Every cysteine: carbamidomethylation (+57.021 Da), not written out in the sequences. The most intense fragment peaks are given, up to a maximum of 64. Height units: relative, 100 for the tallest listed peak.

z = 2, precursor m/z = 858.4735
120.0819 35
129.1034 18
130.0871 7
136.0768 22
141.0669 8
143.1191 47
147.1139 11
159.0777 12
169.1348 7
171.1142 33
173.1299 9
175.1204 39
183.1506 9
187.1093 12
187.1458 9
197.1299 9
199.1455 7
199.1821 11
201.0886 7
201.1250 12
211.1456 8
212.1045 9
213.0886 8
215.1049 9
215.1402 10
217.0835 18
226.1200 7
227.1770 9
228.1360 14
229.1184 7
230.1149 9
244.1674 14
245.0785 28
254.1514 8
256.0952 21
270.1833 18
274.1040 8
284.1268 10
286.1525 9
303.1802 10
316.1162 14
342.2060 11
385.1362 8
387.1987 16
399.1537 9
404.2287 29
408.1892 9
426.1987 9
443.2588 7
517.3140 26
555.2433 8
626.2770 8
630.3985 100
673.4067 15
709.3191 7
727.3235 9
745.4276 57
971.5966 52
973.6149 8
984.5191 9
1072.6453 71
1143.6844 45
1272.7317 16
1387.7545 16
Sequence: GIGTDEATIIDIITQR
Conf.: very strong
Calculated mass: 1714.9101 Da; Mass error: +13.0 ppm; Intensity explained: 73%; Cleavages seen: 13 of 15; Precursor neutral mass: 1714.932 Da; Order not shown by the fragments: G1-I2
Peaks accounted for:
120.0819 35 n/a
129.1034 18 n/a
130.0871 7 n/a
136.0768 22 n/a
141.0669 8 internal-GT-H2O
143.1191 47 a2
147.1139 11 n/a
159.0777 12 internal-GT
169.1348 7 n/a
171.1142 33 b2
173.1299 9 n/a
175.1204 39 y1
183.1506 9 n/a
187.1093 12 n/a
187.1458 9 internal-TI-CO
197.1299 9 internal-TI-H2O
199.1455 7 n/a
199.1821 11 internal-II-CO
201.0886 7 internal-EA
201.1250 12 internal-ID-CO
211.1456 8 n/a
212.1045 9 internal-TQ-H2O
213.0886 8 n/a
215.1049 9 n/a
215.1402 10 internal-TI
217.0835 18 internal-TD
226.1200 7 n/a
227.1770 9 internal-II
228.1360 14 b3
229.1184 7 internal-ID
230.1149 9 internal-TQ
244.1674 14 n/a
245.0785 28 internal-DE
254.1514 8 n/a
256.0952 21 internal-GTD-H2O
270.1833 18 n/a
274.1040 8 internal-GTD
284.1268 10 n/a
286.1525 9 y2-NH3
303.1802 10 y2
316.1162 14 internal-DEA
342.2060 11 internal-IID
385.1362 8 n/a
387.1987 16 y3-NH3
399.1537 9 n/a
404.2287 29 y3
408.1892 9 n/a
426.1987 9 b5-H2O
443.2588 7 n/a
517.3140 26 y4
555.2433 8 b6-H2O
626.2770 8 b7-H2O
630.3985 100 y5
673.4067 15 n/a
709.3191 7 n/a
727.3235 9 n/a
745.4276 57 y6
971.5966 52 y8
973.6149 8 n/a
984.5191 9 n/a
1072.6453 71 y9
1143.6844 45 y10
1272.7317 16 y11
1387.7545 16 y12

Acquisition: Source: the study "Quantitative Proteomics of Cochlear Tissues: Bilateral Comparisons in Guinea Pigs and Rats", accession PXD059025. The study's record names Rattus norvegicus and Cavia porcellus. Sample conditions: run type: fraction series; material: cochlea (whole tissue); health: healthy; extract: SDS-PAGE in-gel trypsin digest; fraction: gel slice 4. Enzyme used for proteolysis: trypsin. Spectra were acquired by HCD fragmentation; the instrument was Q Exactive.